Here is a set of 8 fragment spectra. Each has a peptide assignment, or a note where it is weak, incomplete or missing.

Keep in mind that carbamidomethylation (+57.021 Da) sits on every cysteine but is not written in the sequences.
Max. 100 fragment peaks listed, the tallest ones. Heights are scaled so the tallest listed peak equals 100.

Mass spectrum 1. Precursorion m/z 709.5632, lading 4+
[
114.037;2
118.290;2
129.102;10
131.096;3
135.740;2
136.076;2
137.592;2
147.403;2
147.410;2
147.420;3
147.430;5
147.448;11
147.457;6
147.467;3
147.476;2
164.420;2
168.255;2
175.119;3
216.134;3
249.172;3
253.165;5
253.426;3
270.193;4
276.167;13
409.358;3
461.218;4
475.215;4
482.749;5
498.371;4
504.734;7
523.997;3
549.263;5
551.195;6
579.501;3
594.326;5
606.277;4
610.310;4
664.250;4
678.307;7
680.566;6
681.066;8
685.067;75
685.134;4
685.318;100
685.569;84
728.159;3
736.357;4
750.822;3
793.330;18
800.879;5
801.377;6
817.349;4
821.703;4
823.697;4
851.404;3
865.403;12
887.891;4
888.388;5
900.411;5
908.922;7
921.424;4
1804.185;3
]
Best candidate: IRPAGS(ph)REDMTFGAEESKDESGETR
Match confidence: probable, 90%
Alternative assignments: IRPAGSREDMT(ph)FGAEESKDESGETR - unlikely, 5%
The site of the modification is ambiguous.
Explained peaks for the first candidate:
| m/z | ion |
|---|---|
| 175.119 | y1+ |
| 276.167 | y2+ |
| 549.263 | y5+ |
| 678.307 | y6+ |
| 793.330 | y7+ |
| 921.424 | y8+ |
| 461.218 | y8++ |
| 504.734 | y9++ |
| 270.193 | b2+ |
| 253.165 | b2-NH3+ |
| 801.377 | b7-NH3+ |
| 482.749 | b9-H3PO4++ |
| 736.357 | b14-H3PO4++ |
| 800.879 | b15-H3PO4++ |
| 865.403 | b16-H3PO4++ |
| 908.922 | b17-H3PO4++ |
| 685.067 | parent-H3PO4++++ |
| 685.318 | parent-H3PO4++++ isotope |
| 685.569 | parent-H3PO4++++ 2nd isotope |

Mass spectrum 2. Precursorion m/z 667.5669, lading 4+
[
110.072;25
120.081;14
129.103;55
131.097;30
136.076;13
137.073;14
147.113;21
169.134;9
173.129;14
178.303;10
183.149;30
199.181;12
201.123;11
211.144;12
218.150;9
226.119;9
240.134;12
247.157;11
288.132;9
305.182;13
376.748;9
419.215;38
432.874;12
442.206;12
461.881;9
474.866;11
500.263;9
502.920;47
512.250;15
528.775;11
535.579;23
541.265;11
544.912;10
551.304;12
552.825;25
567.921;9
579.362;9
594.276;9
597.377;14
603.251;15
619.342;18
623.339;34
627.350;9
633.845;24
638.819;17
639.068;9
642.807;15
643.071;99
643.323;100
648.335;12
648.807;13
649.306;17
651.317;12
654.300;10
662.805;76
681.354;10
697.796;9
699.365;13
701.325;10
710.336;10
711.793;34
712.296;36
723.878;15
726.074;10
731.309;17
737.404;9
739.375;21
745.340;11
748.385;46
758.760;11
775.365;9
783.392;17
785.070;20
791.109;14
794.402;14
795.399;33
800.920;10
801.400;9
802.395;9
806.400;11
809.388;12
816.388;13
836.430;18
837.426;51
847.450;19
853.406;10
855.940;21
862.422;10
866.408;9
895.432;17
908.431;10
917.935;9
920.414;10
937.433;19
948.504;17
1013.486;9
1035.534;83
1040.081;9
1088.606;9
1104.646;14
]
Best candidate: RDDS(ph)FQKVNDHPISTVESNLSAK
Match confidence: confident, 99%
Explained peaks:
| m/z | ion |
|---|---|
| 147.113 | y1+ |
| 218.150 | y2+ |
| 305.182 | y3+ |
| 619.342 | y6+ |
| 748.385 | y7+ |
| 847.450 | y8+ |
| 948.504 | y9+ |
| 1035.534 | y10+ |
| 623.339 | y12++ |
| 806.400 | y15++ |
| 855.940 | y16++ |
| 711.793 | b11++ |
| 474.866 | b11+++ |
| 544.912 | b13+++ |
| 129.103 | y1-H2O+ |
| 201.123 | y2-NH3+ |
| 603.251 | b5-H3PO4+ |
| 731.309 | b6-H3PO4+ |
| 594.276 | b10-H3PO4++ |
| 662.805 | b11-H3PO4++ |
| 643.071 | parent-H3PO4++++ |
| 110.072 | imm(H) |
| 120.081 | imm(F) |
| 643.323 | parent-H3PO4++++ isotope |
| 712.296 | b11++ isotope |

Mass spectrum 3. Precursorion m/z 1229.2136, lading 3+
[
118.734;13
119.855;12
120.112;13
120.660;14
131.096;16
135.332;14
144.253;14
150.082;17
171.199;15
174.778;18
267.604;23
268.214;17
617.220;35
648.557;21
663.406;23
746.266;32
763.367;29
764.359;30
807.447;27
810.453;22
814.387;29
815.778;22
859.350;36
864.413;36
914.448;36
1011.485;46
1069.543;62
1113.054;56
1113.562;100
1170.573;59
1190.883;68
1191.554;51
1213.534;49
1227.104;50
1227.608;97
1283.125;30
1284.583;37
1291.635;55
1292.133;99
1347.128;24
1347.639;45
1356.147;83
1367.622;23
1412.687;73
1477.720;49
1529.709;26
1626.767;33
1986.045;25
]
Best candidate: no reliable match

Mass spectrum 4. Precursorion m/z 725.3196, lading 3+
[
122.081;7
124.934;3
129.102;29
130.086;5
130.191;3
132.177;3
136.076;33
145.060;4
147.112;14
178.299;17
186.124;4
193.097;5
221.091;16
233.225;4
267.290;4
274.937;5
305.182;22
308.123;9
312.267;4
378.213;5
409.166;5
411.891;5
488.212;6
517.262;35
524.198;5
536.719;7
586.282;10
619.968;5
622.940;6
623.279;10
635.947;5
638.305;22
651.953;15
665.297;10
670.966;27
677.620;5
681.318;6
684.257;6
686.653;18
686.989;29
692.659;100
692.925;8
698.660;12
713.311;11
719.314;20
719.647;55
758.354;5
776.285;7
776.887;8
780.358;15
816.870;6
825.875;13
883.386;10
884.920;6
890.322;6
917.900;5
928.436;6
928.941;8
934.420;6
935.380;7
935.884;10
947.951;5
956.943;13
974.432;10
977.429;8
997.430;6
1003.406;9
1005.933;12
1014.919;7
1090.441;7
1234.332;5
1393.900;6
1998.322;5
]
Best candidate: YGSTDHDNLSSGKKS(ph)PDSAK
Match confidence: probable, 95%
Explained peaks:
| m/z | ion |
|---|---|
| 147.112 | y1+ |
| 305.182 | y3+ |
| 517.262 | y5+ |
| 684.257 | y6+ |
| 825.875 | y15++ |
| 883.386 | y16++ |
| 622.940 | y17+++ |
| 977.429 | y18++ |
| 651.953 | y18+++ |
| 1005.933 | y19++ |
| 670.966 | y19+++ |
| 221.091 | b2+ |
| 308.123 | b3+ |
| 409.166 | b4+ |
| 524.198 | b5+ |
| 776.285 | b7+ |
| 890.322 | b8+ |
| 1003.406 | b9+ |
| 1090.441 | b10+ |
| 935.380 | b17++ |
| 129.102 | y1-H2O+ |
| 130.086 | y1-NH3+ |
| 776.887 | y15-H3PO4++ |
| 816.870 | y15-H2O++ |
| 884.920 | y17-H3PO4++ |
| 928.436 | y18-H3PO4++ |
| 956.943 | y19-H3PO4++ |
| 997.430 | y19-NH3++ |
| 536.719 | b10-H2O++ |
| 780.358 | b15-H3PO4++ |
| 193.097 | a2+ |
| 692.659 | parent-H3PO4+++ |
| 719.314 | parent-H2O+++ |
| 719.647 | parent-NH3+++ |
| 145.060 | internal-GS |
| 186.124 | internal-GK |
| 136.076 | imm(Y) |
| 623.279 | y17+++ isotope |
| 928.941 | y18-H3PO4++ isotope |
| 935.884 | b17++ isotope |

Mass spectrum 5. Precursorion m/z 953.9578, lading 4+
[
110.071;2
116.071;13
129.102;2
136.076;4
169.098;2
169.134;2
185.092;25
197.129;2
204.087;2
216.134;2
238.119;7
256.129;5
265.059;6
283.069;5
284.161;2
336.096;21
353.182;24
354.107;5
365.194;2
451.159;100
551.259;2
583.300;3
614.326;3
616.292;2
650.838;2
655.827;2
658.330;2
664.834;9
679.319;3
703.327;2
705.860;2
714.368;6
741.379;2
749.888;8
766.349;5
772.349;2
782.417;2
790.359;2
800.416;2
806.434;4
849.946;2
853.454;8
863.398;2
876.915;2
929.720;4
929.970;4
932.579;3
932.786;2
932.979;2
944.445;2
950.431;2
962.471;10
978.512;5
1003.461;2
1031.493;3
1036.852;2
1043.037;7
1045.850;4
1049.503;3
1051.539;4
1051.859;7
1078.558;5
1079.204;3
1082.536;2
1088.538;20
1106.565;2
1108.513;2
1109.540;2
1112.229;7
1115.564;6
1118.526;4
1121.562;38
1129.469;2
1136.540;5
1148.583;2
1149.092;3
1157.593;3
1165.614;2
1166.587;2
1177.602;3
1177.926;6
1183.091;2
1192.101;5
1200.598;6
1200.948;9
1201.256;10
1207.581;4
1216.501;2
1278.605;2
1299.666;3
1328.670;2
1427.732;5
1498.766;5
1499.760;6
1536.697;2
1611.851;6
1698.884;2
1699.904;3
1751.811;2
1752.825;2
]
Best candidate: ETLNRPAAPTNYVAISKEEAASSPVSGAADHQVPAS(ph)P
Match confidence: confident, 99%
Explained peaks:
| m/z | ion |
|---|---|
| 116.071 | y1+ |
| 283.069 | y2+ |
| 354.107 | y3+ |
| 451.159 | y4+ |
| 1129.469 | y11+ |
| 1216.501 | y12+ |
| 614.326 | b5+ |
| 782.417 | b7+ |
| 853.454 | b8+ |
| 583.300 | b11++ |
| 1328.670 | b12+ |
| 664.834 | b12++ |
| 1427.732 | b13+ |
| 714.368 | b13++ |
| 1498.766 | b14+ |
| 749.888 | b14++ |
| 1611.851 | b15+ |
| 806.434 | b15++ |
| 1698.884 | b16+ |
| 849.946 | b16++ |
| 978.512 | b18++ |
| 1043.037 | b19++ |
| 1078.558 | b20++ |
| 1157.593 | b22++ |
| 1045.850 | b31+++ |
| 1088.538 | b32+++ |
| 1121.562 | b33+++ |
| 185.092 | y2-H3PO4+ |
| 265.059 | y2-H2O+ |
| 256.129 | y3-H3PO4+ |
| 336.096 | y3-H2O+ |
| 353.182 | y4-H3PO4+ |
| 1031.493 | y11-H3PO4+ |
| 1118.526 | y12-H3PO4+ |
| 655.827 | b12-H2O++ |
| 705.860 | b13-NH3++ |
| 741.379 | b14-NH3++ |
| 1192.101 | b23-H2O++ |
| 169.098 | internal-PA |
| 169.134 | internal-PV-CO |
| 197.129 | internal-PV |
| 216.134 | internal-SK |
| 284.161 | internal-SPV |
| 365.194 | internal-HQV |
| 110.071 | imm(H) |
| 136.076 | imm(Y) |
| 1499.760 | b14+ isotope |
| 1699.904 | b16+ isotope |

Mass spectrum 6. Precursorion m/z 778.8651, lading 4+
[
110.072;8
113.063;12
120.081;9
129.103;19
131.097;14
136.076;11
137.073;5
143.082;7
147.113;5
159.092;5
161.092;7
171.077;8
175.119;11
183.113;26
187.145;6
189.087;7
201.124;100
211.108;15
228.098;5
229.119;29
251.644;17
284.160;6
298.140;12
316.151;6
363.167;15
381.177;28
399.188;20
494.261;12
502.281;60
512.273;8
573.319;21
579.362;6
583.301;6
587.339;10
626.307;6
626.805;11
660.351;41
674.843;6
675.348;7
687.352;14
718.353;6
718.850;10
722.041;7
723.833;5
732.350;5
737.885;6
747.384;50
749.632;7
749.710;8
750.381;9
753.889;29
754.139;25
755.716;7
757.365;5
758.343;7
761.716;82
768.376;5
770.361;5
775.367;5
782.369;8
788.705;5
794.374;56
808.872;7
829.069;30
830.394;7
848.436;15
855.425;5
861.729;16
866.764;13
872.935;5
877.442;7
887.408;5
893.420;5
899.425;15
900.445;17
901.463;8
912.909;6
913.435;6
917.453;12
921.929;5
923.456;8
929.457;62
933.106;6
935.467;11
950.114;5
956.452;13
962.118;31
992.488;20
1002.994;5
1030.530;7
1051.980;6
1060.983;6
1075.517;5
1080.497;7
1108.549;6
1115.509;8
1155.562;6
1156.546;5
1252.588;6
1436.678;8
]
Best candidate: EVSTLSDPGS(ph)PRRDVPSPYGSTSSAPVMR
Match confidence: probable, 85%
Alternative assignments: EVSTLS(ph)DPGSPRRDVPSPYGSTSSAPVMR - unlikely, 5%
The site of the modification is ambiguous.
Explained peaks for the first candidate:
| m/z | ion |
|---|---|
| 175.119 | y1+ |
| 502.281 | y4+ |
| 251.644 | y4++ |
| 573.319 | y5+ |
| 660.351 | y6+ |
| 747.384 | y7+ |
| 848.436 | y8+ |
| 935.467 | y9+ |
| 992.488 | y10+ |
| 626.805 | y12++ |
| 1436.678 | y14+ |
| 718.850 | y14++ |
| 768.376 | y15++ |
| 1030.530 | y19++ |
| 687.352 | y19+++ |
| 794.374 | y22+++ |
| 861.729 | y24+++ |
| 899.425 | y25+++ |
| 933.106 | y26+++ |
| 962.118 | y27+++ |
| 229.119 | b2+ |
| 316.151 | b3+ |
| 732.350 | b7+ |
| 887.408 | b16++ |
| 1060.983 | b19++ |
| 917.453 | y9-H2O+ |
| 211.108 | b2-H2O+ |
| 298.140 | b3-H2O+ |
| 399.188 | b4-H2O+ |
| 512.273 | b5-H2O+ |
| 921.929 | b17-H2O++ |
| 1051.980 | b19-H2O++ |
| 1080.497 | b20-H2O++ |
| 201.124 | a2+ |
| 161.092 | internal-ST-CO |
| 171.077 | internal-ST-H2O |
| 189.087 | internal-ST |
| 284.160 | internal-VPS |
| 136.076 | imm(Y) |

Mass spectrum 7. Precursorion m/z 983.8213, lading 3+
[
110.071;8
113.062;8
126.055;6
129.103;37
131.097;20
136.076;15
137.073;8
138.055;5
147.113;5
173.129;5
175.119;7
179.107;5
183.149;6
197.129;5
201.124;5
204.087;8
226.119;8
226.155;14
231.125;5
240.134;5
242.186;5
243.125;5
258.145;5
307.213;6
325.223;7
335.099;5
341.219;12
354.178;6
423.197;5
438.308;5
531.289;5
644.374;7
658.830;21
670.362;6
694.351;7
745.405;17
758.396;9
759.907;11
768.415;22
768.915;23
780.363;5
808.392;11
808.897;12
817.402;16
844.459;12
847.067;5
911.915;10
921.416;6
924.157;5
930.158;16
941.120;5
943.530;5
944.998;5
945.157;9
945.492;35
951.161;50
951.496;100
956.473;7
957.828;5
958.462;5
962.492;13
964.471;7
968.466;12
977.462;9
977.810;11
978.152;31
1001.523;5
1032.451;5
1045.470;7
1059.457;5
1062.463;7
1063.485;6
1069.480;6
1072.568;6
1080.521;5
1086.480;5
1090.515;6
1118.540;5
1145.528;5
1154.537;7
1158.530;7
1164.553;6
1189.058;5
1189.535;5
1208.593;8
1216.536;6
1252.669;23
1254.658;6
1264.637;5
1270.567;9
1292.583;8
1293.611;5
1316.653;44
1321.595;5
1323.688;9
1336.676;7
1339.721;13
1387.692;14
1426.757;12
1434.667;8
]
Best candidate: KPVLS(ph)NNNDASTLKAPM(ox)EVAEITSAPR
Match confidence: probable, 95%
Explained peaks:
| m/z | ion |
|---|---|
| 175.119 | y1+ |
| 531.289 | y5+ |
| 644.374 | y6+ |
| 844.459 | y8+ |
| 943.530 | y9+ |
| 1072.568 | y10+ |
| 1316.653 | y12+ |
| 658.830 | y12++ |
| 1387.692 | y13+ |
| 694.351 | y13++ |
| 758.396 | y14++ |
| 941.120 | y26+++ |
| 226.155 | b2+ |
| 325.223 | b3+ |
| 438.308 | b4+ |
| 1062.463 | b9+ |
| 1434.667 | b13+ |
| 817.402 | b15++ |
| 1252.669 | y12-CH4SO+ |
| 1323.688 | y13-CH4SO+ |
| 1164.553 | y22-NH3++ |
| 307.213 | b3-H2O+ |
| 1336.676 | b13-H3PO4+ |
| 768.415 | b15-H3PO4++ |
| 808.392 | b15-H2O++ |
| 808.897 | b15-NH3++ |
| 951.161 | parent-H3PO4+++ |
| 962.492 | parent-CH4SO+++ |
| 977.810 | parent-H2O+++ |
| 978.152 | parent-NH3+++ |
| 768.915 | b15-H3PO4++ isotope |
| 951.496 | parent-H3PO4+++ isotope |

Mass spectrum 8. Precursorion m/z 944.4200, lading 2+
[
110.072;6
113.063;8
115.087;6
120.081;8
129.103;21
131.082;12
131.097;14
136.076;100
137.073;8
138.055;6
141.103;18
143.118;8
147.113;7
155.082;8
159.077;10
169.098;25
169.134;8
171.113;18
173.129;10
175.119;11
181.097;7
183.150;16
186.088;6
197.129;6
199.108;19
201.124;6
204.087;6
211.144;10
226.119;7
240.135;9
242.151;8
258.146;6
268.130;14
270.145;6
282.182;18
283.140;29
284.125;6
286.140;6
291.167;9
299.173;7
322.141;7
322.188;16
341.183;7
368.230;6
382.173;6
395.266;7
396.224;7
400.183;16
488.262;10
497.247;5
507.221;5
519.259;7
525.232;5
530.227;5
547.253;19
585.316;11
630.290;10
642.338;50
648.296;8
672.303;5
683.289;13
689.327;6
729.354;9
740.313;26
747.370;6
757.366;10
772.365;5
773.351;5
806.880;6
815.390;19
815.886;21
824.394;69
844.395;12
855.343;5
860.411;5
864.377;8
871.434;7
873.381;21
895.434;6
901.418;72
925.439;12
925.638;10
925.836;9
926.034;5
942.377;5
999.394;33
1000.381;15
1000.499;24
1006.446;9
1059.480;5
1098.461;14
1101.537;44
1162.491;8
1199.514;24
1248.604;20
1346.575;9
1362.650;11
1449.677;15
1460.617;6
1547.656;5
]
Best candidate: AAPTSNFTVGSDGPPS(ph)FR
Match confidence: confident, 99%
Explained peaks:
| m/z | ion |
|---|---|
| 175.119 | y1+ |
| 322.188 | y2+ |
| 683.289 | y5+ |
| 740.313 | y6+ |
| 855.343 | y7+ |
| 942.377 | y8+ |
| 999.394 | y9+ |
| 1098.461 | y10+ |
| 1199.514 | y11+ |
| 1346.575 | y12+ |
| 1460.617 | y13+ |
| 1547.656 | y14+ |
| 873.381 | y16++ |
| 240.135 | b3+ |
| 341.183 | b4+ |
| 689.327 | b7+ |
| 488.262 | y4-H3PO4+ |
| 585.316 | y5-H3PO4+ |
| 642.338 | y6-H3PO4+ |
| 757.366 | y7-H3PO4+ |
| 844.395 | y8-H3PO4+ |
| 901.418 | y9-H3PO4+ |
| 1101.537 | y11-H3PO4+ |
| 1248.604 | y12-H3PO4+ |
| 1362.650 | y13-H3PO4+ |
| 1449.677 | y14-H3PO4+ |
| 824.394 | y16-H3PO4++ |
| 864.377 | y16-H2O++ |
| 525.232 | b6-NH3+ |
| 672.303 | b7-NH3+ |
| 772.365 | b8-H2O+ |
| 773.351 | b8-NH3+ |
| 871.434 | b9-H2O+ |
| 115.087 | a2+ |
| 895.434 | parent-H3PO4++ |
| 141.103 | internal-AP-CO |
| 155.082 | internal-GP |
| 169.098 | internal-AP |
| 171.113 | internal-PT-CO |
| 173.129 | internal-TV-CO |
| 181.097 | internal-PT-H2O |
| 199.108 | internal-PT |
| 201.124 | internal-TV |
| 258.146 | internal-TVG |
| 268.130 | internal-PTS-H2O |
| 270.145 | internal-APT |
| 286.140 | internal-PTS |
| 400.183 | internal-PTSN |
| 547.253 | internal-PTSNF |
| 648.296 | internal-PTSNFT |
| 120.081 | imm(F) |

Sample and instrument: The sample was obtained from Arabidopsis thaliana. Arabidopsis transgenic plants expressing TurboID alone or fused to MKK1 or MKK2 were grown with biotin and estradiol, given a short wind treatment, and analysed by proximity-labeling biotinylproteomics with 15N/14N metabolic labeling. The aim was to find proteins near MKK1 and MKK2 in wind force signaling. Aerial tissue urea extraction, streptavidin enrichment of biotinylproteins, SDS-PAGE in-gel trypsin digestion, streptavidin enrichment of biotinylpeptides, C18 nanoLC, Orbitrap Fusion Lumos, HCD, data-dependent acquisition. Measured on Orbitrap Fusion Lumos.